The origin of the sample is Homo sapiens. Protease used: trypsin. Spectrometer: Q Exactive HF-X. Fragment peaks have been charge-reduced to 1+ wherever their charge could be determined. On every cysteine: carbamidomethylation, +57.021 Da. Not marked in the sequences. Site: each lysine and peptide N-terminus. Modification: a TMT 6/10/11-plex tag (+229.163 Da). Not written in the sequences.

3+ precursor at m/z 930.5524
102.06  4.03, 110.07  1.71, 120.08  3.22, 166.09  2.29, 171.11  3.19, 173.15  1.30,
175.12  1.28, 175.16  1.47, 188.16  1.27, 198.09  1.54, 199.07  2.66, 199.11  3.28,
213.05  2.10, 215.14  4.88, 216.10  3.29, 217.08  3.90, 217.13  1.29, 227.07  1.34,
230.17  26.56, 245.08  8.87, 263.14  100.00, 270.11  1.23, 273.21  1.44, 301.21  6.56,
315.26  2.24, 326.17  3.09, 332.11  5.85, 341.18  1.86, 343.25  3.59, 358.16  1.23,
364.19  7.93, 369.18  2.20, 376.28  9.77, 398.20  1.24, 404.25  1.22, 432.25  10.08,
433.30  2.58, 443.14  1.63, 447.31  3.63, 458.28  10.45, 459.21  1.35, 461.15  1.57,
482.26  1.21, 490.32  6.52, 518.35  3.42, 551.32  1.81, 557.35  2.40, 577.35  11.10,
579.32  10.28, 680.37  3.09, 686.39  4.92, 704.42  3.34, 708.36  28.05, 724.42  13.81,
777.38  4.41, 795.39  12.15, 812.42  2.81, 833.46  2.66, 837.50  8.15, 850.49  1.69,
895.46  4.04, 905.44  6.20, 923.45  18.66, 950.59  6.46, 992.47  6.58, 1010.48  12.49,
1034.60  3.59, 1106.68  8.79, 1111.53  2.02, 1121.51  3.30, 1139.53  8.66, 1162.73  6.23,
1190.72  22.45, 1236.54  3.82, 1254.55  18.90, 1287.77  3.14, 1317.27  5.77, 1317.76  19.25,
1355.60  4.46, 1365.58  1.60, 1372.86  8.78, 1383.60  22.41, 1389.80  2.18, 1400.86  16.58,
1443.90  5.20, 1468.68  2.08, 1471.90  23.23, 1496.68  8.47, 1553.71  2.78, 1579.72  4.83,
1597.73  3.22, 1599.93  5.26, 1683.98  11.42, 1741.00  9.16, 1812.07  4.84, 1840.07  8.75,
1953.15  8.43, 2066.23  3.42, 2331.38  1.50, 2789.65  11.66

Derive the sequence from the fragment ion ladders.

Precursor: m/z 930.5524; charge: 3+; neutral mass: 2788.635 Da.

Start at 19.018 (water plus a proton) and follow the y series from the C-terminus:
y1 376.28: +357.26 = K(+229.16)
y2 433.30: +57.02 = G
y3 490.32: +57.02 = G
y4 577.35: +87.03 = S
y5 724.42: +147.07 = F
y6 837.50: +113.08 = L/I
y7 950.59: +113.09 = L/I
y? 1106.68: +156.09 = maybe R, or G + V; order not shown
y? 1389.80: +283.12 = maybe P + W; order not shown
y? 1599.93: +210.13 = maybe L/I + P; order not shown
The gap from the last y ion to the whole peptide (MH+) is 1189.71, which corresponds to a gap, left open

From the N-terminus, the b series, with one proton (1.007) as its origin:
b1 343.25: +342.24 = L/I with the terminal +229.16
b2 458.28: +115.03 = D
b3 557.35: +99.07 = V
b4 686.39: +129.04 = E
b5 833.46: +147.07 = F
b6 1190.72: +357.26 = K(+229.16)
b7 1287.77: +97.05 = P
b8 1400.86: +113.09 = L/I
b9 1471.90: +71.04 = A
b11 1683.98: +212.08 = maybe D + P; order not shown
b12 1741.00: +57.02 = G
b13 1840.07: +99.07 = V
b14 1953.15: +113.08 = L/I
b15 2066.23: +113.08 = L/I

That gives LDVEFKPLA[gap 212.08]GVLLFSGGK; these steps do not settle the rest. Mass does not tell L from I, so L stands for either.

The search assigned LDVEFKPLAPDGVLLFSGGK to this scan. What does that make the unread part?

212.08 Da is PD, whose residues add up to 212.080.
The peptide's calculated mass is 2788.635 Da.

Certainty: 0.99
Fragment annotation:
immonium E 102.06
immonium F 120.08
whole tag 230.17
int(PDG) 270.11
a(1) 315.26
b(1) 343.25
int(PDGV) 369.18
y(1) 376.28
y(2) 433.30
b(2) 458.28
int(PDGVL) 482.26
y(3) 490.32
b(3) 557.35
y(4) 577.35
b(4) 686.39
y(5) 724.42
b(5) 833.46
y(6) 837.50
y(7) 950.59
y(9) 1106.68
a(6) 1162.73
b(6) 1190.72
b(7) 1287.77
a(8) 1372.86
y(12) 1389.80
b(8) 1400.86
a(9) 1443.90
b(9) 1471.90
y(14) 1599.93
b(11) 1683.98
b(12) 1741.00
a(13) 1812.07
b(13) 1840.07
b(14) 1953.15
b(15) 2066.23
parent 2789.65